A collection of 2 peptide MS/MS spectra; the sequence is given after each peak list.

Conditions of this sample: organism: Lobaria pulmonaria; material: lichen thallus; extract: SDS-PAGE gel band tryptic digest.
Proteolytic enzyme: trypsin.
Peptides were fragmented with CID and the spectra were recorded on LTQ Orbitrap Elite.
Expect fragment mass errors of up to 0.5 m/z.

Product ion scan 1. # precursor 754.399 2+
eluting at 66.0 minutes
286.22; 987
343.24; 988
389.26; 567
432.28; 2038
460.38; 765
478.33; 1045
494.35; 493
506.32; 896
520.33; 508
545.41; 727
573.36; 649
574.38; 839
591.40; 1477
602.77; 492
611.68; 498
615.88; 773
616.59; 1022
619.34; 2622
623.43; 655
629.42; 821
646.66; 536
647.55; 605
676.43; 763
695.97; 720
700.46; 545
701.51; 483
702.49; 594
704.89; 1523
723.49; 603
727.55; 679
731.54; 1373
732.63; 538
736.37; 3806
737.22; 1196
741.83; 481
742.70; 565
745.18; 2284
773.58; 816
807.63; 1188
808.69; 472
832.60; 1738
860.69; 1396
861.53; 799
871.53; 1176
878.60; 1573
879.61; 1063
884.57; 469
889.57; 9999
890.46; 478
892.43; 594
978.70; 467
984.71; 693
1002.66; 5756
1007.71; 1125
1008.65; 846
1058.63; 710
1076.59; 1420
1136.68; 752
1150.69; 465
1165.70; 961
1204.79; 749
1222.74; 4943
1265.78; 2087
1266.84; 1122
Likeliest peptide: LQEEFSAELATLR picked at isotope +1
Confidence: good, 90%
Ion assignments: 619.34 -> a5 | 745.18 -> precursor-H2O^2 | 1265.78 -> y11 | 860.69 -> y8 | 1007.71 -> y9 | 1266.84 -> y11 isotope | 343.24 -> a3 | 1008.65 -> y9 isotope | 629.42 -> b5-H2O | 773.58 -> y7 | 861.53 -> y8 isotope | 460.38 -> y4 | 1136.68 -> y10 | 573.36 -> y5 | 647.55 -> b5 | 702.49 -> y6 | 389.26 -> y3

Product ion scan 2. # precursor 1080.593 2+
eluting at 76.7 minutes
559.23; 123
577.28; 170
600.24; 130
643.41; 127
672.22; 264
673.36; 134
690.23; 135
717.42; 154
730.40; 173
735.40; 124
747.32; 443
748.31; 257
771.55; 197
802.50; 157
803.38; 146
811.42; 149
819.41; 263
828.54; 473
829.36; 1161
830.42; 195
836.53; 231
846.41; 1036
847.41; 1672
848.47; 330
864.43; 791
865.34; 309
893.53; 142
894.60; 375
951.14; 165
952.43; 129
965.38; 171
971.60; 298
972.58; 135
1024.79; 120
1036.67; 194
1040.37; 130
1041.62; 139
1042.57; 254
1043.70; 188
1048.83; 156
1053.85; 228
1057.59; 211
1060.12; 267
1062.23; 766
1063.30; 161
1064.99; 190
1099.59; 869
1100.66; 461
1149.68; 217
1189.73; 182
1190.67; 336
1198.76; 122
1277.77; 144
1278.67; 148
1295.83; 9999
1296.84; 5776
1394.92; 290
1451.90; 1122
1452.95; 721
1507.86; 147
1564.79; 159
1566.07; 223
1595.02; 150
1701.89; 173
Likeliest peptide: ETYNSLGVPVGATVQAIQAIK picked at isotope +1
Confidence: firm, 99%
Ion assignments: 1295.83 -> y13 | 1296.84 -> y13 isotope | 847.41 -> b8-NH3 | 1451.90 -> y15 | 846.41 -> b8-H2O | 1099.59 -> y11 or b11-H2O | 864.43 -> b8 | 1452.95 -> y15 isotope | 747.32 -> b7-H2O | 848.47 -> b8-NH3 isotope | 865.34 -> b8 isotope | 971.60 -> y9 | 1394.92 -> y14 | 836.53 -> a8 | 972.58 -> y9 isotope